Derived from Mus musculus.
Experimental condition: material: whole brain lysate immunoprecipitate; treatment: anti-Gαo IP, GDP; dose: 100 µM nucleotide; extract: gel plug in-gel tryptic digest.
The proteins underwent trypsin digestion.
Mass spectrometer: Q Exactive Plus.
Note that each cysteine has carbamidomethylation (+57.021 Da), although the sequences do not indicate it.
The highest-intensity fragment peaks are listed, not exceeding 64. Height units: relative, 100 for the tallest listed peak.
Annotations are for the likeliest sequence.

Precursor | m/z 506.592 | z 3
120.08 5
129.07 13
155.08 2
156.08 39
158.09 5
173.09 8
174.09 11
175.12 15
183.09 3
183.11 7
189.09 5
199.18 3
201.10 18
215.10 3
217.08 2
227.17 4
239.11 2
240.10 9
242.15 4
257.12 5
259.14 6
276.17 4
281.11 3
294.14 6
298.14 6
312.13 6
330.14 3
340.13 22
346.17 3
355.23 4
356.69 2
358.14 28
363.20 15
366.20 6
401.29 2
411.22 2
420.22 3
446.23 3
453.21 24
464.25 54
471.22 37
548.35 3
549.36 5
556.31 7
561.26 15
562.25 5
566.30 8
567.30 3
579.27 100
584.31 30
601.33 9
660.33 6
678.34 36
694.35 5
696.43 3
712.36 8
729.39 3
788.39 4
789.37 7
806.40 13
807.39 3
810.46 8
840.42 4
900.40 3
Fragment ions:
y1-NH3	158.09
y1	175.12
internal TS	189.09
internal LL-CO	199.18
a1	201.10
internal VD	215.10
internal DT	217.08
internal LL	227.17
internal LQ	242.15
internal QQ	257.12
y2-NH3	259.14
y2	276.17
a2	330.14
b2-H2O	340.13
y3-NH3	346.17
internal LLQ	355.23
b2	358.14
y3	363.20
y4-H2O	446.23
b3-H2O	453.21
y4	464.25
b3	471.22
a4	556.31
y5-H2O	561.26
b4-H2O	566.30
y5	579.27
b4	584.31
y6-H2O	660.33
y6	678.34
b5-H2O	694.35
b5	712.36
y7-H2O	788.39
y7-NH3	789.37
y7	806.40
b6	840.42
Match: (ac)-WELLQQVDTSTR (prob. 0.90)
Modified residues: acetylation on the N-terminus
Chemical formula: C66H104N18O23
Calculated mass: 1516.7522 Da
Cleavages seen: 10 of 11
From protein: Keratin, type II cytoskeletal 1 (KRT1, P04264)
Position in protein: 212-223
Precursor neutral mass: 1516.754 Da